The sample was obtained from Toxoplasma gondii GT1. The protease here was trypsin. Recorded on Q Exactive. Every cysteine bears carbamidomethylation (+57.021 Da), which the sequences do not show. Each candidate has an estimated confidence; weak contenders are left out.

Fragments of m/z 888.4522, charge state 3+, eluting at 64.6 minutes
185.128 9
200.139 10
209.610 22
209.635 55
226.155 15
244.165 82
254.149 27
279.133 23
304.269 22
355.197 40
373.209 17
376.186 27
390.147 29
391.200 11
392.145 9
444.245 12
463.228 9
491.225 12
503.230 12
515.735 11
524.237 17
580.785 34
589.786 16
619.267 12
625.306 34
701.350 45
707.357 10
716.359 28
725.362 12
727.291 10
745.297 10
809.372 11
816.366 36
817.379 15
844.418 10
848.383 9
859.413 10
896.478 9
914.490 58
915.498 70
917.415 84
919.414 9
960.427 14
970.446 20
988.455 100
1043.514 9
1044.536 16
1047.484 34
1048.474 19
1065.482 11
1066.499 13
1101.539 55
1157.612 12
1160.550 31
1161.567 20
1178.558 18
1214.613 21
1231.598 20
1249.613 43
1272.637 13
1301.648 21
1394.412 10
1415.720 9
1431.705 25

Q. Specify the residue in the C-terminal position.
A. The residue is lysine (K).

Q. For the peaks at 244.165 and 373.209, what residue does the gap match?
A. Delta = 129.044; match: glutamate (E) (residue mass 129.043).

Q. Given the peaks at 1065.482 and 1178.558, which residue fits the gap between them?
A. It works out to 113.076, which fits leucine or isoleucine (L/I) (residue mass 113.084).

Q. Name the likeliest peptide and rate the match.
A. AGASGFSADLTSLALSLLATDGAEAEPK
Estimated probability: 99%

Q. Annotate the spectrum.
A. int LA at 185.128, y2-H2O at 226.155, y2 at 244.165, y3-H2O at 355.197, y3 at 373.209, y4 at 444.245, a6 at 463.228, b6 at 491.225, y7 at 701.350, y8 at 816.366, y9 at 917.415, b11-H2O at 960.427, y10-H2O at 970.446, y10 at 988.455, b12-H2O at 1047.484, b12 at 1065.482, y11 at 1101.539, b13-H2O at 1160.550, b13 at 1178.558, y12 at 1214.613, b14-H2O at 1231.598, b14 at 1249.613, y13 at 1301.648, b16-H2O at 1431.705

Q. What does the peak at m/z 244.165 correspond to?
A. The signal at m/z 244.165 corresponds to y2, namely the last 2 residues (PK), charge 1+.

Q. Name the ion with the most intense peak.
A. It is y10 at m/z 988.455: the last 10 residues (ATDGAEAEPK), charge 1+.